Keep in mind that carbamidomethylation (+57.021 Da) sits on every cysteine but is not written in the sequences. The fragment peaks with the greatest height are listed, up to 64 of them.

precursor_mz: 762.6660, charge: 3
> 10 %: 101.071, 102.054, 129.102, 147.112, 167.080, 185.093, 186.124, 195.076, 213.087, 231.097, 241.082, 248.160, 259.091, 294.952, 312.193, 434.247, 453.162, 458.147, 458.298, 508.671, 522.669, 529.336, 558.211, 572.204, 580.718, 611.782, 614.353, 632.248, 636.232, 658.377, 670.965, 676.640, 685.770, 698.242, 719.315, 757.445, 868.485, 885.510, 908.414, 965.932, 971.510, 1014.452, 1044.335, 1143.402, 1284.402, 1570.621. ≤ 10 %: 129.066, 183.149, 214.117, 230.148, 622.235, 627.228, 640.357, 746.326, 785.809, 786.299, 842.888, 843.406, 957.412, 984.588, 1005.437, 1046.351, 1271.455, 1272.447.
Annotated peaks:
| m/z | ion |
|---|---|
| 458.30 | y4 |
| 231.10 | a2 |
| 757.45 | y7 |
| 213.09 | internal-PD |
| 529.34 | y5 |
| 658.38 | y6 |
| 1014.45 | y18(2+) |
| 885.51 | y8 |
| 248.16 | y2 |
| 241.08 | b2-H2O |
| 259.09 | b2 |
| 868.49 | y8-NH3 |
| 434.25 | y8-H2O(2+) |
| 908.41 | y16(2+) |
| 698.24 | internal-PDMCGH |
| 1284.40 | b11-H2O |
| 453.16 | b4-H2O |
| 102.05 | a1 |
| 129.10 | y1-H2O |
| 965.93 | y17(2+) |
| 147.11 | y1 |
| 101.07 | Q immonium |
| 312.19 | internal-PIT |
| 185.09 | internal-PD-CO |
| 676.64 | y18(3+) |
| 230.15 | y2-H2O |
| 984.59 | y9 |
| 957.41 | y17-NH3(2+) |
| 842.89 | y15(2+) |
| 640.36 | y6-H2O |
| 1005.44 | y18-H2O(2+) |
Rank 1: EEPDMCGHGCEVQVEAPITK
ID confidence: high
Modified residues: only the fixed ones
Precursor mass error: -0.0 ppm
Cleavages seen: 12 of 19
From protein: Lipopolysaccharide-responsive and beige-like anchor protein (Lrba, Q9ESE1)
Residues the ladder does not order: C6-E11, P17-I18

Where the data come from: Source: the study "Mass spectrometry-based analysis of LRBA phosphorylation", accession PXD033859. This sample is of Mus musculus origin. Recorded for this sample: strain: HEK293T; extract: trypsin digest. Digest: trypsin. MS used: Orbitrap Fusion Lumos.